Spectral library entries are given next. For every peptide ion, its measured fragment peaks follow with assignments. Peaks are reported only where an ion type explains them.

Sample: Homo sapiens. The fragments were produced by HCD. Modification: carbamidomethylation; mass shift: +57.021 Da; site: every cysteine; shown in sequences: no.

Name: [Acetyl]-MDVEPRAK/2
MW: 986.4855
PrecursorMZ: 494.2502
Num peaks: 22
129.102 211 y1-H2O
130.086 54 y1-NH3
146.063 308 a1
147.113 107 y1
174.058 323 b1
187.108 208 int(DV-CO)
199.108 61 int(EP-CO)
201.123 78 y2-NH3
215.102 100 int(DV)
227.102 49 int(EP)
229.117 76 int(VE)
289.085 262 b2
350.211 110 y6++
360.159 144 a3
388.153 149 b3
407.724 209 y7++
454.279 53 y4-NH3
471.303 999 y4
582.334 73 y5-H2O
600.346 459 y5
699.413 244 y6
814.441 533 y7
Assignment confidence: secure

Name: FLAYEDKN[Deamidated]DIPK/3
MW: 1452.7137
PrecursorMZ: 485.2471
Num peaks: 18
102.055 137 Imm-E
120.081 999 Imm-F
129.102 182 y1-H2O
136.076 343 Imm-Y
147.113 110 y1
185.128 81 int(LA)
207.113 172 int(AY-CO)
226.154 72 y2-H2O
233.165 421 a2
235.107 109 int(AY)
244.165 332 y2
261.160 105 b2
357.250 50 y3
561.770 95 y9++
597.287 283 y10++
653.827 81 y11++
830.425 41 y7
959.471 45 y8
Assignment confidence: secure

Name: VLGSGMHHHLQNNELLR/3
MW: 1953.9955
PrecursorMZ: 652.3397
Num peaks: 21
110.071 177 Imm-H
175.119 193 y1
185.165 595 a2
213.160 86 b2
223.155 53 int(HL-CO)
251.151 96 int(HL)
401.287 61 y3
562.616 59 y14+++
581.622 79 y15+++
619.315 54 y16+++
637.342 83 y10++
705.873 88 y11++
799.908 83 y13++
862.925 91 y15-H2O++
863.425 168 y15-NH3++
871.930 999 y15++
886.465 177 y7
928.478 298 y16++
999.567 95 y8
1136.617 259 y9
1273.687 69 y10
Assignment confidence: secure

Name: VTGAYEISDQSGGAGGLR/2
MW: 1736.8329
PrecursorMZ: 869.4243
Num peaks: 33
136.076 167 Imm-Y
173.129 72 a2
175.119 102 y1
201.124 103 b2
230.114 123 int(TGA)
240.134 168 b3-H2O
258.145 122 b3
292.129 63 int(GAY)
293.113 151 int(YE)
301.187 130 a4
311.172 50 b4-H2O
329.182 163 b4
393.177 134 int(TGAY)
402.245 88 y4
406.197 46 int(YEI)
421.172 80 int(GAYE)
464.250 88 a5
492.245 66 b5
530.305 57 y6
587.326 159 y7
603.278 53 b6-H2O
621.288 113 b6
674.358 208 y8
734.372 48 b7
785.391 56 y9-NH3
802.416 219 y9
917.443 238 y10
1004.476 999 y11
1117.559 496 y12
1228.593 53 y13-H2O
1246.602 354 y13
1409.666 230 y14
1537.728 75 y16
Assignment confidence: secure